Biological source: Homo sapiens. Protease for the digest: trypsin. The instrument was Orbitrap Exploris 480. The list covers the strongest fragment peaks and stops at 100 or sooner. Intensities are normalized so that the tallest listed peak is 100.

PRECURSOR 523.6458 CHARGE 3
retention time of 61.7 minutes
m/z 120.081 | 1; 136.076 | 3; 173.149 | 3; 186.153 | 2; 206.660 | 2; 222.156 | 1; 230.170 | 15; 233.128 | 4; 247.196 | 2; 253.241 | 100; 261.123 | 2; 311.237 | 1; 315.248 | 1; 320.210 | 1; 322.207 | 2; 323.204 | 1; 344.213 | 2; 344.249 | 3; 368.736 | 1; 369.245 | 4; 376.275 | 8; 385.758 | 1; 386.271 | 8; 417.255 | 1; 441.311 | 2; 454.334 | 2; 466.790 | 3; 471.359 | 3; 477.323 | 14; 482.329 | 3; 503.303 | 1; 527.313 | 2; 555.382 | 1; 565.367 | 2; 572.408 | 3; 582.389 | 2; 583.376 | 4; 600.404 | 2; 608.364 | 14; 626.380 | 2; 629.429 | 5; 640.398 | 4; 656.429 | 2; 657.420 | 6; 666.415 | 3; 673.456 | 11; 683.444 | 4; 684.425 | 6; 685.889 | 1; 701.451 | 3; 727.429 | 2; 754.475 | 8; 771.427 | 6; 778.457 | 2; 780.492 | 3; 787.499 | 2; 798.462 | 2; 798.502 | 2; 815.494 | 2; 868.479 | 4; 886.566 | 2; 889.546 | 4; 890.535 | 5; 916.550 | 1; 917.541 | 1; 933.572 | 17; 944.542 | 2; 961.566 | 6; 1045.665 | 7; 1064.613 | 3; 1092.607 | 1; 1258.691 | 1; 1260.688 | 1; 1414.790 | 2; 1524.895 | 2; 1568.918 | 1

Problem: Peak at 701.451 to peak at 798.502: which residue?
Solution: A gap of 97.051 fits proline (P), residue mass 97.053.

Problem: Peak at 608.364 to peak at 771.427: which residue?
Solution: Here the gap is 163.063, a match for tyrosine (Y) with its residue mass of 163.063.

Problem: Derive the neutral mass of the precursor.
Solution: 1567.916 Da, obtained as 3 × (m/z − 1.00728).

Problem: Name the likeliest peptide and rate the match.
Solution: (tmt)-RITTPYMTK(tmt) 0.99

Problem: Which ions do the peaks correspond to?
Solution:
m/z 376.275: y_1
m/z 477.323: y_2
m/z 608.364: y_3
m/z 771.427: y_4
m/z 868.479: y_5
m/z 386.271: b_1
m/z 600.404: b_3
m/z 701.451: b_4
m/z 798.502: b_5
m/z 961.566: b_6
m/z 1092.607: b_7
m/z 482.329: b_2-NH3
m/z 582.389: b_3-H2O
m/z 583.376: b_3-NH3
m/z 683.444: b_4-H2O
m/z 684.425: b_4-NH3
m/z 780.492: b_5-H2O
m/z 944.542: b_6-NH3
m/z 471.359: a_2
m/z 572.408: a_3
m/z 673.456: a_4
m/z 933.572: a_6
m/z 1064.613: a_7
m/z 1568.918: prec
m/z 136.076: imm(Y)
m/z 230.170: cleaved tag

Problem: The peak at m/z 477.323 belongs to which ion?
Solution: The m/z 477.323 peak is y_2, meaning the last 2 residues (TK), charge 1+.

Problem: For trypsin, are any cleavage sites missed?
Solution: 1 in total, after R1.